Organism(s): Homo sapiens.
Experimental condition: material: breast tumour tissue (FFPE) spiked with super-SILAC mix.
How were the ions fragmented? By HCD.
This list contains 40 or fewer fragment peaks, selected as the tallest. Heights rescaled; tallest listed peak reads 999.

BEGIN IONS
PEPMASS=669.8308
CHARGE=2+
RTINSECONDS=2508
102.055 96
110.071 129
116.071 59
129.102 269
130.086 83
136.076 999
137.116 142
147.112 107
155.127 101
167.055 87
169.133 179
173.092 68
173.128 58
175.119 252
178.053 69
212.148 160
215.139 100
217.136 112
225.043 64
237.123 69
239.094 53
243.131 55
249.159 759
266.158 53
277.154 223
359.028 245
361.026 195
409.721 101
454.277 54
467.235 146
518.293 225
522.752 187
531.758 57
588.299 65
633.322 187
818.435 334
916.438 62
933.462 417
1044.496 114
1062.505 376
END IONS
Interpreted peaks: 102.055 is imm E, 136.076 is imm Y, 175.119 is y(1), 215.139 is internal-TL, 243.131 is internal-LE, 249.159 is a(2), 277.154 is b(2), 409.721 is y(7)++, 467.235 is y(8)++, 518.293 is y(4), 522.752 is y(9)-H2O++, 531.758 is y(9)++, 588.299 is y(10)++, 633.322 is y(5), 818.435 is y(7), 916.438 is y(8)-NH3, 933.462 is y(8), 1044.496 is y(9)-H2O, 1062.505 is y(9)
ID: YLEN(deam)GKDTLER
Est. probability: 0.99
Mods: deamidation on N4
Theoretical neutral mass: 1337.6463 Da
Bond coverage: 7 of 10
Neutral mass: 1337.647 Da
Order not shown by the fragments: G5-K6, T8-E10